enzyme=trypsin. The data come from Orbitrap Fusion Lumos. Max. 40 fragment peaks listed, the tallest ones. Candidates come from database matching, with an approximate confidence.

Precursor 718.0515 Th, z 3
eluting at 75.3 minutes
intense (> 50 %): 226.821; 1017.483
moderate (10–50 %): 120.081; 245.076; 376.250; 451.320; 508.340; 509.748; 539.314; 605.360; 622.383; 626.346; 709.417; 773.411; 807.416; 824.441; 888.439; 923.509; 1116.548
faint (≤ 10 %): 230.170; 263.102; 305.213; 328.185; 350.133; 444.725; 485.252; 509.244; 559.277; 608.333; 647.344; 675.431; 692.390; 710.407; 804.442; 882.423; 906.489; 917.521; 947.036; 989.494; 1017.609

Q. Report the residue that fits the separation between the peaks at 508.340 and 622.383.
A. That is a gap of 114.043, so it matches asparagine (N) (residue mass 114.043).

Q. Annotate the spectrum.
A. 451.320 -> y1 | 508.340 -> y2 | 622.383 -> y3 | 709.417 -> y4 | 824.441 -> y5 | 923.509 -> y6 | 807.416 -> y12^2+ | 376.250 -> b1 | 539.314 -> b2 | 626.346 -> b3 | 773.411 -> b4 | 888.439 -> b5 | 1017.483 -> b6 | 1116.548 -> b7 | 605.360 -> y3-17 | 692.390 -> y4-17 | 906.489 -> y6-17 | 608.333 -> b3-18 | 245.076 -> int. DE | 263.102 -> int. FD | 328.185 -> int. IVD | 350.133 -> int. SFD | 120.081 -> F immonium | 305.213 -> cleaved tag

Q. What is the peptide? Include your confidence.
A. (tmtpro)-AYSFDEVIVDSNGK(tmtpro)
Est. probability: 0.99

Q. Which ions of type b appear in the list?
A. b1, b2, b3, b4, b5, b6 and b7.

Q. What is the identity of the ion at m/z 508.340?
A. The ion observed at m/z 508.340 is y2. It represents the last 2 residues (GK), charge 1+.

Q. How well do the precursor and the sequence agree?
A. The m/z calculates to 718.0521, so the error is -0.8 ppm.

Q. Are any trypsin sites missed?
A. Zero.